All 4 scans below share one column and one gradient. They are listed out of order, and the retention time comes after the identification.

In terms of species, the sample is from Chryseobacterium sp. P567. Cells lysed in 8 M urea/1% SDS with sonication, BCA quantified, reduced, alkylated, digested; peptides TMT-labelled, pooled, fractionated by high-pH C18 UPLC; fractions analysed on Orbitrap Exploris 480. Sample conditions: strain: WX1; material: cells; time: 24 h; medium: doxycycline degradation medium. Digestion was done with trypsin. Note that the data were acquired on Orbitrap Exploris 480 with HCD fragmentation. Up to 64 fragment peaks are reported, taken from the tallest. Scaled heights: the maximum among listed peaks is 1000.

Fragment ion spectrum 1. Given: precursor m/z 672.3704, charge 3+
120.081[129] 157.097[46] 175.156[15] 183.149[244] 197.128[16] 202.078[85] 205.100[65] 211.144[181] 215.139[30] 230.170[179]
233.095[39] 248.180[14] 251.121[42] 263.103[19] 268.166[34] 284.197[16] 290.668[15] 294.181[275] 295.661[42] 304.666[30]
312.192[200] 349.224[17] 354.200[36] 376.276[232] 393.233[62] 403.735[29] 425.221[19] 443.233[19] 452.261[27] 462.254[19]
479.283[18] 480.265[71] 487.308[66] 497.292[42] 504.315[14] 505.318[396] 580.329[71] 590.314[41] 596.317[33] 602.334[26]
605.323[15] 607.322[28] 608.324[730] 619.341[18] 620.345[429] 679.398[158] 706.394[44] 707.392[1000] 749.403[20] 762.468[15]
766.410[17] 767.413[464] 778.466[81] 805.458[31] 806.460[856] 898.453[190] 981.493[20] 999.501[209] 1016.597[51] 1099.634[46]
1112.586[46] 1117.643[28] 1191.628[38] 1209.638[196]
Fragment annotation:
376.28	y1
505.32	y2
620.35	y3
767.41	y4
898.45	y5
999.50	y6
1112.59	y7
1209.64	y8
605.32	y8^2+
393.23	b1
480.27	b2
608.32	b3
707.39	b4
806.46	b5
1016.60	b7
1117.64	b8
487.31	y2-H2O
602.33	y3-H2O
749.40	y4-H2O
981.49	y6-H2O
1191.63	y8-H2O
596.32	y8-H2O^2+
462.25	b2-H2O
590.31	b3-H2O
1099.63	b8-H2O
580.33	a3
679.40	a4
778.47	a5
183.15	internal PL-CO
197.13	internal VP
205.10	internal TM-CO
211.14	internal PL
215.14	internal LT
233.10	internal TM
263.10	internal FD
294.18	internal PLT-H2O
312.19	internal PLT
443.23	internal PLTM
120.08	imm(F)
230.17	cleaved tag
Likeliest peptide: [+229.1629]-YSQVVPLTMFDEK[+229.1629]
Est. probability: 99%
Also possible: nothing close
tR = 41.3 min

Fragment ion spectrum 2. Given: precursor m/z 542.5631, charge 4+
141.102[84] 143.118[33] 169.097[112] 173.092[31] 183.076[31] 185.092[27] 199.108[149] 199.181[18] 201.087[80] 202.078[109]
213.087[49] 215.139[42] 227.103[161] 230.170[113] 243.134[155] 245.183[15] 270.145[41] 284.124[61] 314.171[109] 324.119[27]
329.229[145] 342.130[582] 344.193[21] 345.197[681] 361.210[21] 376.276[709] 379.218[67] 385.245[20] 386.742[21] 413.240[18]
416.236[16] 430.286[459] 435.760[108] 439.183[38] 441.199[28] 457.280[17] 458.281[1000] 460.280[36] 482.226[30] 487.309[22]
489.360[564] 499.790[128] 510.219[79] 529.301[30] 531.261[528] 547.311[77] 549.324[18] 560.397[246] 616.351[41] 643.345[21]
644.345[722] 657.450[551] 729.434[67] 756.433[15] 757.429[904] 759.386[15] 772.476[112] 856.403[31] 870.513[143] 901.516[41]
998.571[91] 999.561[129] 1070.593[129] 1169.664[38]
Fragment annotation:
376.28	y1
489.36	y2
245.18	y2^2+
560.40	y3
657.45	y4
329.23	y4^2+
772.48	y5
386.74	y5^2+
901.52	y6
998.57	y7
499.79	y7^2+
549.32	y8^2+
345.20	b1
416.24	b2
531.26	b3
644.35	b4
757.43	b5
870.51	b6
999.56	b7
1070.59	b8
1169.66	b9
616.35	a4
729.43	a5
141.10	internal PA-CO
169.10	internal PA
173.09	internal EA-CO
183.08	internal EA-H2O
185.09	internal DP-CO
199.11	internal PE-CO
201.09	internal EA
213.09	internal DP
215.14	internal IE-CO
227.10	internal PE
243.13	internal IE
284.12	internal DPA
314.17	internal IEA
324.12	internal PED-H2O
342.13	internal PED
413.24	internal ADLL
439.18	internal PEDP
441.20	internal VPED
510.22	internal PEDPA
230.17	cleaved tag
Likeliest peptide: [+229.1629]-DADLLIEAVPEDPAIK[+229.1629]
Est. probability: 99%
Also possible: nothing close
tR = 40.9 min

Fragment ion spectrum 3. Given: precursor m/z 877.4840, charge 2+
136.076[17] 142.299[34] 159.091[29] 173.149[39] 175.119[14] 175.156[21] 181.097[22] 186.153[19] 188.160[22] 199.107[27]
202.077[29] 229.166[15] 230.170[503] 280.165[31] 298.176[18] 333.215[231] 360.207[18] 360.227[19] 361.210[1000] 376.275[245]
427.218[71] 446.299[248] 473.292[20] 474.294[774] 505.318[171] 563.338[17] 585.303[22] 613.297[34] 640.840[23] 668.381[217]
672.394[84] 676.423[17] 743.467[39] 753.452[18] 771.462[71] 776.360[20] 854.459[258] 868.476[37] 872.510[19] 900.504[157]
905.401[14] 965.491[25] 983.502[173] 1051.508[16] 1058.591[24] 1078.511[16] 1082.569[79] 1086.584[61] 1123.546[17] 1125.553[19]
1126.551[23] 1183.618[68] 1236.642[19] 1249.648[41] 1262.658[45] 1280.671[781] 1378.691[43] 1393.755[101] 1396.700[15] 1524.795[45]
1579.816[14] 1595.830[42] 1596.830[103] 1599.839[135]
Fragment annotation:
376.28	y1
505.32	y2
668.38	y3
854.46	y4
983.50	y5
1082.57	y6
1183.62	y7
1280.67	y8
640.84	y8^2+
1393.76	y9
361.21	b1
474.29	b2
672.39	b4
771.46	b5
900.50	b6
1086.58	b7
1249.65	b8
1378.69	b9
965.49	y5-H2O
1262.66	y8-H2O
753.45	b5-H2O
333.22	a1
446.30	a2
743.47	a5
872.51	a6
1058.59	a7
868.48	precursor-H2O^2+
181.10	internal PT-H2O
199.11	internal PT
280.17	internal PTV-H2O
298.18	internal PTV
427.22	internal PTVE
613.30	internal PTVEW
776.36	internal PTVEWY
136.08	imm(Y)
159.09	imm(W)
230.17	cleaved tag
Likeliest peptide: [+229.1629]-MIPTVEWYEK[+229.1629]
Est. probability: 99%
Also possible: nothing close
tR = 39.3 min

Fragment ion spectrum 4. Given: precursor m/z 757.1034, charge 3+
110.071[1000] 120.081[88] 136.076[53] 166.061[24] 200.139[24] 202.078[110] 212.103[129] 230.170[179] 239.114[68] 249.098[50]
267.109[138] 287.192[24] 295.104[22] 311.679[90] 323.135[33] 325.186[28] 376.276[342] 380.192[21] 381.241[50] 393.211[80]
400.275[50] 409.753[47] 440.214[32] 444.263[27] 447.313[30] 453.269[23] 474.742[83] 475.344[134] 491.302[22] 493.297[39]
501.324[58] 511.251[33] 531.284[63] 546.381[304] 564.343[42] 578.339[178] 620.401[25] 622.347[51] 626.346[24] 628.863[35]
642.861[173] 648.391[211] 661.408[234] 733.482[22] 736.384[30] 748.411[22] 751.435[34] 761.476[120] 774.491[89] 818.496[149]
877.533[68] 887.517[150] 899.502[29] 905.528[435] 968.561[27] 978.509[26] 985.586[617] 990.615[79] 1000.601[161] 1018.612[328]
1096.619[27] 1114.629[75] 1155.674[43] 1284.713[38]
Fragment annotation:
376.28	y1
475.34	y2
546.38	y3
661.41	y4
774.49	y5
985.59	y7
493.30	y7^2+
1114.63	y8
626.35	y9^2+
287.19	b1
400.28	b2
501.32	b3
648.39	b4
761.48	b5
818.50	b6
905.53	b7
1018.61	b8
1155.67	b9
578.34	b9^2+
1284.71	b10
642.86	b10^2+
748.41	b12^2+
968.56	y7-NH3
1096.62	y8-H2O
887.52	b7-H2O
1000.60	b8-H2O
620.40	a4
733.48	a5
877.53	a7
990.62	a8
212.10	internal PN
239.11	internal HE-CO
249.10	internal HE-H2O
267.11	internal HE
325.19	internal PNI
380.19	internal IHE
440.21	internal PNID
511.25	internal PNIDA
110.07	imm(H)
120.08	imm(F)
230.17	cleaved tag
Likeliest peptide: [+229.1629]-GITFIGSIHEPNIDAVK[+229.1629]
Est. probability: 99%
Also possible: nothing close
tR = 37.4 min